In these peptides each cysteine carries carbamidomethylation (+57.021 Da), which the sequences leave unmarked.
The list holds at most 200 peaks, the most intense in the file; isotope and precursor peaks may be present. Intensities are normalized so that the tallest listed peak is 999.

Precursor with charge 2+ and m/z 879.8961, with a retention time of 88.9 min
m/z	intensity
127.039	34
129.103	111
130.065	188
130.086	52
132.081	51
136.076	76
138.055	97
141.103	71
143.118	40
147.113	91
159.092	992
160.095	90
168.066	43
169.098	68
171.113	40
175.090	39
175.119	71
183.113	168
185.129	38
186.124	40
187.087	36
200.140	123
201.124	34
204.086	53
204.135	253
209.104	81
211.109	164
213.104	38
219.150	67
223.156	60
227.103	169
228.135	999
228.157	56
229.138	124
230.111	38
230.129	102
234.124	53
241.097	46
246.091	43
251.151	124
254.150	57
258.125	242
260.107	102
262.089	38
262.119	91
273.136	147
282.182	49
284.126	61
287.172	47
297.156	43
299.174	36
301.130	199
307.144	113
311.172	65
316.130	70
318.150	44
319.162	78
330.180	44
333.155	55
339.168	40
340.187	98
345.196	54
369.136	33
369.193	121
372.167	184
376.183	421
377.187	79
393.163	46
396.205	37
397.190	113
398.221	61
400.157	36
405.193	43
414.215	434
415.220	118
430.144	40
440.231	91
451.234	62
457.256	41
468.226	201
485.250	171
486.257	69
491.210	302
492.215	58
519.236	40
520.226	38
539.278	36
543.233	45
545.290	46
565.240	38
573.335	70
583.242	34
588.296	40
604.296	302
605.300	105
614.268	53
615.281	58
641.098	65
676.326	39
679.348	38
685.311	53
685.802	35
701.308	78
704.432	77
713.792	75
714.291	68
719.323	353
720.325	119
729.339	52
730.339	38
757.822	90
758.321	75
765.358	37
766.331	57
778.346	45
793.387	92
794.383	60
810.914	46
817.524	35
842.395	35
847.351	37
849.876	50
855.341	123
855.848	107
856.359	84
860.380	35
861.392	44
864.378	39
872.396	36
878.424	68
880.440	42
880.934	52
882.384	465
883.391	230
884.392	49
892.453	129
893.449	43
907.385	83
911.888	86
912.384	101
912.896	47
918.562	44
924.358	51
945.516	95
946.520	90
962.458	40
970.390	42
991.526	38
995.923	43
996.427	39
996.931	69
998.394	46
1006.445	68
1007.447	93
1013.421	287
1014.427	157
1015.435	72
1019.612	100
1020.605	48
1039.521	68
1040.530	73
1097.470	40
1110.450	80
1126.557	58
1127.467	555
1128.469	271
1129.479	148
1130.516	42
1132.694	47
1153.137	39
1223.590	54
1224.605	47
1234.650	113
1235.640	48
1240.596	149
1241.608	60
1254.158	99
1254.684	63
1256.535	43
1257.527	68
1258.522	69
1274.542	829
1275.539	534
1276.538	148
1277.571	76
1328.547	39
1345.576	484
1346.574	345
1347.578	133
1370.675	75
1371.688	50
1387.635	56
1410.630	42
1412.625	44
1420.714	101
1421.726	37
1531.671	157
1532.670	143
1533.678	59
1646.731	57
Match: LNWAFNMYDLDGDGK, 99%
Chemical formula: C79H111N19O25S
Calculated mass: 1757.7719 Da
Mass error: +3.3 ppm
Explained intensity: 60%
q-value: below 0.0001
Protein match: Visinin-like protein 1 (Vsnl1, P62761)
Protein's organism: Mus musculus
Precursor neutral mass: 1757.778 Da
Residues the ladder does not order: L1-N2
Peak annotations: 147.113 [y1], 204.135 [y2], 319.162 [y3], 376.183 [y4], 491.210 [y5], 604.296 [y6], 719.323 [y7], 882.384 [y8], 1013.421 [y9], 1127.467 [y10], 1274.542 [y11], 1345.576 [y12], 766.331 [y13++], 228.135 [b2], 414.215 [b3], 485.250 [b4], 129.103 [y1-H2O], 130.086 [y1-NH3], 186.124 [y2-H2O], 701.308 [y7-H2O], 864.378 [y8-H2O], 1110.450 [y10-NH3], 1256.535 [y11-H2O], 1328.547 [y12-NH3], 757.822 [y13-NH3++], 211.109 [b2-NH3], 396.205 [b3-H2O], 397.190 [b3-NH3], 468.226 [b4-NH3], 729.339 [b6-NH3], 860.380 [b7-NH3], 200.140 [a2], 457.256 [a4], 230.129 [WA-CO internal], 234.124 [FN-CO internal], 246.091 [NM internal], 258.125 [WA internal], 262.119 [FN internal], 273.136 [NW-CO internal], 301.130 [NW internal], 333.155 [AFN internal], 372.167 [NWA internal], 393.163 [FNM internal], 405.193 [WAF internal], 519.236 [NWAF internal], 136.076 [Imm-Y], 159.092 [Imm-W], 160.095 [Imm-W 13C], 229.138 [b2 13C], 377.187 [y4 13C], 415.220 [b3 13C], 486.257 [b4 13C], 492.215 [y5 13C], 605.300 [y6 13C], 720.325 [y7 13C], 730.339 [b6-NH3 13C], 758.321 [y13-NH3++ 13C], 883.391 [y8 13C], 884.392 [y8 13C2], 1014.427 [y9 13C], 1015.435 [y9 13C2], 1128.469 [y10 13C], 1129.479 [y10 13C2], 1275.539 [y11 13C], 1276.538 [y11 13C2], 1346.574 [y12 13C], 1347.578 [y12 13C2]

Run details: Sample: Mus musculus. Digestion was done with trypsin. Peptides were fragmented with HCD and the spectra were recorded on Q Exactive.